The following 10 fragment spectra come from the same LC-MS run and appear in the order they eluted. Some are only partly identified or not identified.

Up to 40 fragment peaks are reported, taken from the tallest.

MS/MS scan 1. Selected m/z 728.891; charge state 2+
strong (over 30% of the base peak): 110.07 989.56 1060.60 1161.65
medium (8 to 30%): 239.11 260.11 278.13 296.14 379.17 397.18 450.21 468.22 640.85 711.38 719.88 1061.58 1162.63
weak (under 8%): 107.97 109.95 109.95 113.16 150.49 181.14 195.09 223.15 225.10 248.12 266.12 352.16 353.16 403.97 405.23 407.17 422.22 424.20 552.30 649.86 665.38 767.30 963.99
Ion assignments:
  110.07 imm. H
  181.14 y1+
  225.10 internal SH
  239.11 internal HT
  278.13 b3-H2O+
  296.14 b3+
  379.17 b4-H2O+
  397.18 b4+
  405.23 y3+
  450.21 b5-H2O+
  468.22 b5+
  552.30 y4+
  640.85 y11-H2O++
  649.86 y11++
  665.38 y5+
  719.88 p-H2O++
  989.56 y8+
  1060.60 y9+
  1161.65 y10+
Suggested sequence: ASHTAPQVLFSHR[+6.0201] 0.99
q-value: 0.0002

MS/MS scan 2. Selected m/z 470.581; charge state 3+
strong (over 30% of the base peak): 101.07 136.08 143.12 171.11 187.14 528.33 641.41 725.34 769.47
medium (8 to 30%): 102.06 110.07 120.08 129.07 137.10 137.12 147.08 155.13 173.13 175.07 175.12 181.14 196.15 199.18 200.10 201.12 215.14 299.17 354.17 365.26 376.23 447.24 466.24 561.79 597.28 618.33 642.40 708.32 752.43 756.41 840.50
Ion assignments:
  101.07 imm. Q
  110.07 imm. H
  137.12 y1-H2O+
  147.08 a2+
  155.13 y1+
  175.07 b2+
  447.24 y7++
  561.79 y9++
  618.33 y10++
  756.41 y6+
Suggested sequence: SSLTQHSWQSLK[+8.0142] 0.75

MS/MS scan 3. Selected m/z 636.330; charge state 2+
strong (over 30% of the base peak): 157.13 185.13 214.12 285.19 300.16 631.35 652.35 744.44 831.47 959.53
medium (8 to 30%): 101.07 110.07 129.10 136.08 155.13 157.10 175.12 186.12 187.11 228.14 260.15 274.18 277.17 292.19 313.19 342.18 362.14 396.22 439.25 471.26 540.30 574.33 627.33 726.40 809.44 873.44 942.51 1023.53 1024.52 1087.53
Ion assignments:
  110.07 imm. H
  155.13 y1+
  157.13 a2+
  185.13 b2+
  274.18 y2-H2O+
  292.19 y2+
  300.16 b3+
  362.14 internal DVM[+15.9949]
  439.25 y3+
  540.30 y4+
  627.33 y5+
  726.40 y6+
  809.44 y7-CH4SO+
  873.44 y7+
  1023.53 y9-CH4SO+
  1087.53 y9+
Suggested sequence: ALDVM[+15.9949]VSTFHK[+8.0142] 0.99
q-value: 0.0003

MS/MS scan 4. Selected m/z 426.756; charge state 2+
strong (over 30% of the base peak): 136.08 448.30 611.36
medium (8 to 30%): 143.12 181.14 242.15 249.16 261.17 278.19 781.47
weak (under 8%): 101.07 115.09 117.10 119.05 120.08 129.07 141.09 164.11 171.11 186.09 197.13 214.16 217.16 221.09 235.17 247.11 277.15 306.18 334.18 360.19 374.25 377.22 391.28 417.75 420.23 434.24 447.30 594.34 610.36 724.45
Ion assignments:
  101.07 a2+
  129.07 b2+
  136.08 imm. Y
  143.12 internal GL-CO
  164.11 y1-NH3+
  171.11 internal GL
  181.14 y1+
  214.16 a3+
  221.09 internal YG
  242.15 b3+
  249.16 internal LY-CO
  261.17 y2-NH3+
  277.15 internal LY
  278.19 y2+
  306.18 y5++
  334.18 internal GLY
  374.25 y3-NH3+
  391.28 y3+
  417.75 p-H2O++
  448.30 y4+
  594.34 y5-NH3+
  611.36 y5+
  724.45 y6+
  781.47 y7+
Suggested sequence: AGLYGLPR[+6.0201] 0.99
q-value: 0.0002

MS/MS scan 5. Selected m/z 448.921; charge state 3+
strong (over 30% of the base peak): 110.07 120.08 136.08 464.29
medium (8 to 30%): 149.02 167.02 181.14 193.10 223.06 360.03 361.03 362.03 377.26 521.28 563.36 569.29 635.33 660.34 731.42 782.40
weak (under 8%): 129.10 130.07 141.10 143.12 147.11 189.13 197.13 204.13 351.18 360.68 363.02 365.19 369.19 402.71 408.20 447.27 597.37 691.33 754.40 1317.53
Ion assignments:
  110.07 imm. H
  120.08 imm. F
  181.14 y1+
  189.13 y3++
  197.13 internal PV
  351.18 b3+
  377.26 y3+
  408.20 b4+
  447.27 y4-NH3+
  464.29 y4+
  521.28 b5+
  563.36 y5+
  635.33 b6+
  782.40 b7+
Suggested sequence: NVHGINFVSPVR[+6.0201] 0.99
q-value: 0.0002

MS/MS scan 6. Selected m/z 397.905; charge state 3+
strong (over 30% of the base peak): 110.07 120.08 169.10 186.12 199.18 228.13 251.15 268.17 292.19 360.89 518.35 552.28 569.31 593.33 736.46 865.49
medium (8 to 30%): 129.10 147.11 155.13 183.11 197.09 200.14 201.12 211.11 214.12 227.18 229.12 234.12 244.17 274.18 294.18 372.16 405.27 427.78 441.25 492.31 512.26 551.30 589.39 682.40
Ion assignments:
  110.07 imm. H
  120.08 imm. F
  155.13 y1+
  200.14 a2+
  211.11 b2-NH3+
  228.13 b2+
  274.18 y2-H2O+
  292.19 y2+
  405.27 y3+
  518.35 y4+
  589.39 y5+
  736.46 y6+
  865.49 y7+
Suggested sequence: LNVEFALIHK[+8.0142] 0.99
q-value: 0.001

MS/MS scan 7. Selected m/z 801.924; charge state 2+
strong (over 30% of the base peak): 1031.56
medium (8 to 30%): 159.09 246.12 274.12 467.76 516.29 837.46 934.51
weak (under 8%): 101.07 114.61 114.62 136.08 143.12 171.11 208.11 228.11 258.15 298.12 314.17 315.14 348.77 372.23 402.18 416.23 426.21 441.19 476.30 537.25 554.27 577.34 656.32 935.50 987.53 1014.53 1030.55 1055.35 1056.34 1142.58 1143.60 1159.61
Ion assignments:
  101.07 imm. Q
  136.08 imm. Y
  143.12 a2+
  159.09 imm. W
  171.11 b2+
  246.12 internal SW-CO
  258.15 b3+
  274.12 internal SW
  315.14 internal WQ
  402.18 internal SWQ
  426.21 b4-H2O+
  467.76 y8++
  476.30 y4+
  516.29 y9++
  554.27 b5-H2O+
  577.34 y5+
  837.46 y7+
  934.51 y8+
  1014.53 y9-NH3+
  1031.56 y9+
Suggested sequence: GLSWQPPPYTPTPR[+6.0201] 0.99
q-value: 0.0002

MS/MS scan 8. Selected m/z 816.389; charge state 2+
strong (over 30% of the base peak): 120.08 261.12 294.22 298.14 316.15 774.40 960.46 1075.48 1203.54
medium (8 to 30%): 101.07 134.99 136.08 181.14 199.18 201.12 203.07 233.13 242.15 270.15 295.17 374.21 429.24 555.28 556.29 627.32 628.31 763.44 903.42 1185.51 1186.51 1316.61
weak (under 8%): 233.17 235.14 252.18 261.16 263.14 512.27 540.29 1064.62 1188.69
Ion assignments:
  101.07 imm. Q
  120.08 imm. F
  181.14 y1+
  201.12 internal SL
  203.07 b2+
  242.15 internal LQ
  294.22 y2+
  298.14 b3-H2O+
  316.15 b3+
  429.24 b4+
  540.29 y4+
  627.32 y5+
  774.40 y6+
  960.46 y8+
  1075.48 y9+
  1186.51 y10-NH3+
  1203.54 y10+
Suggested sequence: DSLLQDGEFSMDLR[+6.0201] 0.99
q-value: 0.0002

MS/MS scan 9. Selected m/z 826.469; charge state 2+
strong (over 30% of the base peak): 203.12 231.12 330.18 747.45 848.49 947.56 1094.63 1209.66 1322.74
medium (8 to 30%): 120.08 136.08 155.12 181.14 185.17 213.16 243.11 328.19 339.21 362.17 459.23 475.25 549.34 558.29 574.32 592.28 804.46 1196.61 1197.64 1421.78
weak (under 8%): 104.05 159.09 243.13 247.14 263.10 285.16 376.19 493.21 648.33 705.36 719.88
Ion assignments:
  104.05 imm. M
  120.08 imm. F
  181.14 y1+
  185.17 internal VL-CO
  203.12 a2+
  213.16 internal VL
  231.12 b2+
  247.14 internal FV
  263.10 internal DF
  328.19 internal VLD
  330.18 b3+
  339.21 y3+
  362.17 internal DFV
  376.19 internal LDF
  459.23 internal MVLD
  475.25 internal VLDF
  549.34 y5+
  558.29 b5+
  705.36 b6+
  747.45 y7+
  848.49 y8+
  947.56 y9+
  1094.63 y10+
  1209.66 y11+
  1322.74 y12+
Suggested sequence: VMVLDFVTPTPLGTR[+6.0201] 0.90
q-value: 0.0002

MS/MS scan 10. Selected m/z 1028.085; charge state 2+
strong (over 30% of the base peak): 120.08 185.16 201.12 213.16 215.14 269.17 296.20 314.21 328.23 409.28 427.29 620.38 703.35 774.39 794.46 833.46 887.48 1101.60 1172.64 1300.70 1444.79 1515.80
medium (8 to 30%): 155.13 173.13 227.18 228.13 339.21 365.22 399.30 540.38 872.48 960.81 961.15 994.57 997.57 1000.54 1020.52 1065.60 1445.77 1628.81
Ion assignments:
  120.08 imm. F
  155.13 y1+
  173.13 internal VT-CO
  185.16 a2+
  201.12 internal VT
  213.16 b2+
  215.14 internal TL
  227.18 internal LI
  296.20 b3-H2O+
  314.21 b3+
  328.23 internal TLI
  399.30 a4+
  409.28 b4-H2O+
  427.29 b4+
  540.38 b5+
  703.35 y6+
  774.39 y7+
  887.48 y8+
  1000.54 y9+
  1101.60 y10+
  1172.64 y11+
  1300.70 y12+
  1515.80 y14+
Suggested sequence: LVTLISQQATLLASNEAFK[+8.0142] 0.99
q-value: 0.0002

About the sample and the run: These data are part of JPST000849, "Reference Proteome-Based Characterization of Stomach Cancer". The biological source of the sample is Homo sapiens. Proteins were subjected to digestion with trypsin. Precursors were fragmented using HCD; instrument: Q Exactive.